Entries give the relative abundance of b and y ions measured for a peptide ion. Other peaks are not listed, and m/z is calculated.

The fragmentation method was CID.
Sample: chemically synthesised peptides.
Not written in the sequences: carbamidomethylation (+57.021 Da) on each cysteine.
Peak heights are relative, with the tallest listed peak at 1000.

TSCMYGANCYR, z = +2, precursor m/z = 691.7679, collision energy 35
(338.182,92) [y2]
(342.150,21) [y5 2+]
(349.118,92) [b3]
(452.193,36) [y7 2+]
(480.158,99) [b4]
(498.213,145) [y3]
(517.713,29) [y8 2+]
(597.728,792) [y9 2+]
(612.256,352) [y4]
(641.244,67) [y10 2+]
(643.221,275) [b5]
(683.293,782) [y5]
(700.243,11) [b6]
(740.314,1000) [y6]
(771.280,89) [b7]
(885.323,41) [b8]
(903.378,611) [y7]
(1034.418,228) [y8]
(1045.354,46) [b9]
(1194.449,52) [y9]
(1208.417,54) [b10]
(1281.481,4) [y10]

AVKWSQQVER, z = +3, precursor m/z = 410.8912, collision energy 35
(152.584,1) [y2 2+]
(171.113,78) [b2]
(175.119,8) [y1]
(202.119,3) [y3 2+]
(266.148,13) [y4 2+]
(286.663,4) [b5 2+]
(299.208,5) [b3]
(304.162,47) [y2]
(330.177,10) [y5 2+]
(350.692,59) [b6 2+]
(373.693,10) [y6 2+]
(403.230,91) [y3]
(414.722,1) [b7 2+]
(464.256,12) [b8 2+]
(466.733,34) [y7 2+]
(485.287,6) [b4]
(530.780,1000) [y8 2+]
(531.289,1000) [y4]
(572.319,21) [b5]
(580.315,28) [y9 2+]
(659.347,4) [y5]
(700.378,20) [b6]
(746.379,1) [y6]
(828.436,9) [b7]
(932.458,5) [y7]

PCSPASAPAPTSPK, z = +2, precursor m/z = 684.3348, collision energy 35
(244.166,39) [y2]
(258.091,238) [b2]
(331.198,15) [y3]
(345.123,252) [b3]
(428.232,4) [y9 2+]
(432.245,7) [y4]
(442.175,13) [b4]
(512.277,58) [y11 2+]
(513.213,83) [b5]
(529.298,143) [y5]
(555.793,44) [y12 2+]
(600.245,67) [b6]
(600.335,67) [y6]
(635.808,75) [y13 2+]
(671.282,139) [b7]
(697.388,551) [y7]
(768.334,203) [b8]
(768.425,203) [y8]
(839.372,70) [b9]
(855.457,342) [y9]
(926.494,55) [y10]
(936.424,3) [b10]
(1023.547,1000) [y11]
(1037.472,23) [b11]
(1110.579,757) [y12]
(1124.504,49) [b12]
(1221.557,4) [b13]
(1270.610,19) [y13]

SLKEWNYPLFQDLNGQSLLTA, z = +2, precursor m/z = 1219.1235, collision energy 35
(417.271,35) [y4]
(504.303,49) [y5]
(632.361,99) [y6]
(639.830,50) [b10 2+]
(644.340,201) [b5]
(689.383,99) [y7]
(758.383,250) [b6]
(761.372,54) [b12 2+]
(803.426,122) [y8]
(874.936,140) [b14 2+]
(903.446,279) [b15 2+]
(916.510,137) [y9]
(921.446,966) [b7]
(967.476,152) [b16 2+]
(1010.992,175) [b17 2+]
(1018.499,156) [b8]
(1031.537,316) [y10]
(1067.534,383) [b18 2+]
(1119.066,191) [y19 2+]
(1131.583,566) [b9]
(1159.595,264) [y11]
(1174.600,1000) [b20 2+]
(1175.608,316) [y20 2+]
(1278.652,441) [b10]
(1306.664,232) [y12]
(1406.710,479) [b11]
(1419.748,49) [y13]
(1516.801,896) [y14]
(1521.737,303) [b12]
(1634.821,434) [b13]
(1679.864,198) [y15]
(1748.864,160) [b14]
(1793.907,52) [y16]
(1805.886,29) [b15]
(1933.944,121) [b16]
(1979.986,33) [y17]

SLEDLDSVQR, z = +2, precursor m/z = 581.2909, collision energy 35
(175.119,74) [y1]
(201.123,273) [b2]
(302.656,9) [y5 2+]
(303.178,316) [y2]
(330.166,148) [b3]
(359.198,16) [y6 2+]
(402.246,153) [y3]
(445.193,179) [b4]
(481.233,464) [y8 2+]
(489.278,485) [y4]
(537.775,34) [y9 2+]
(558.277,496) [b5]
(604.305,1000) [y5]
(673.304,282) [b6]
(717.389,298) [y6]
(760.336,83) [b7]
(832.416,738) [y7]
(859.404,151) [b8]
(961.458,979) [y8]
(987.463,172) [b9]
(1074.543,2) [y9]

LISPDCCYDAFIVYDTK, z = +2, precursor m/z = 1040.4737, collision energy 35
(363.187,29) [y3]
(411.260,6) [b4]
(526.251,103) [y4]
(526.287,103) [b5]
(536.271,12) [y9 2+]
(617.803,12) [y10 2+]
(625.319,172) [y5]
(686.318,15) [b6]
(738.403,76) [y6]
(777.834,49) [y12 2+]
(835.347,4) [y13 2+]
(846.348,35) [b7]
(883.874,816) [y14 2+]
(885.472,71) [y7]
(927.390,1000) [y15 2+]
(956.509,83) [y8]
(1009.412,108) [b8]
(1071.536,70) [y9]
(1124.439,40) [b9]
(1195.476,31) [b10]
(1234.599,45) [y10]
(1342.544,48) [b11]
(1394.630,47) [y11]
(1455.628,58) [b12]
(1554.660,100) [y12]
(1554.697,100) [b13]
(1669.687,21) [y13]
(1717.760,18) [b14]
(1766.740,50) [y14]
(1832.787,17) [b15]
(1853.772,40) [y15]

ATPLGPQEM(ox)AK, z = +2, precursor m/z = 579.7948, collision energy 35
(173.092,5) [b2]
(218.150,1) [y2]
(270.145,3) [b3]
(311.647,1) [y5 2+]
(365.185,6) [y3]
(383.229,32) [b4]
(388.684,1) [y7 2+]
(440.250,25) [b5]
(445.226,5) [y8 2+]
(493.752,1000) [y9 2+]
(494.228,1000) [y4]
(537.303,1) [b6]
(544.276,3) [y10 2+]
(622.286,1) [y5]
(665.362,2) [b7]
(719.339,48) [y6]
(776.361,97) [y7]
(794.404,3) [b8]
(889.445,4) [y8]
(941.440,2) [b9]
(986.498,38) [y9]
(1012.477,4) [b10]

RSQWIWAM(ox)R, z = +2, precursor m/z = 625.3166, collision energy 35
(175.119,37) [y1]
(244.140,64) [b2]
(279.643,10) [b4 2+]
(290.139,8) [y4 2+]
(322.154,44) [y2]
(372.199,143) [b3]
(393.191,62) [y3]
(429.224,78) [b6 2+]
(503.750,62) [y7 2+]
(538.261,142) [b8 2+]
(547.266,86) [y8 2+]
(558.278,282) [b4]
(579.271,363) [y4]
(671.362,1000) [b5]
(692.355,130) [y5]
(857.442,716) [b6]
(878.434,166) [y6]
(928.479,659) [b7]
(1006.493,79) [y7]
(1075.514,589) [b8]
(1093.525,519) [y8]

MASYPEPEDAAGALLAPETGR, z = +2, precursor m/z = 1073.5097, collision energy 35
(453.180,16) [b4]
(528.296,6) [y11 2+]
(550.233,9) [b5]
(559.283,1000) [y5]
(621.328,21) [y13 2+]
(630.321,769) [y6]
(679.276,65) [b6]
(734.376,55) [y15 2+]
(743.405,281) [y7]
(776.328,8) [b7]
(847.423,704) [y17 2+]
(856.489,220) [y8]
(905.371,57) [b8]
(927.526,80) [y9]
(928.955,263) [y18 2+]
(972.471,176) [y19 2+]
(984.547,380) [y10]
(1007.989,32) [y20 2+]
(1020.398,119) [b9]
(1055.584,475) [y11]
(1091.435,40) [b10]
(1126.621,143) [y12]
(1162.472,60) [b11]
(1219.494,24) [b12]
(1241.648,81) [y13]
(1290.531,123) [b13]
(1370.691,54) [y14]
(1403.615,85) [b14]
(1467.744,506) [y15]
(1516.699,307) [b15]
(1587.736,668) [b16]
(1596.786,11) [y16]
(1684.789,10) [b17]
(1693.839,378) [y17]
(1813.831,14) [b18]
(1914.879,27) [b19]
(1971.900,31) [b20]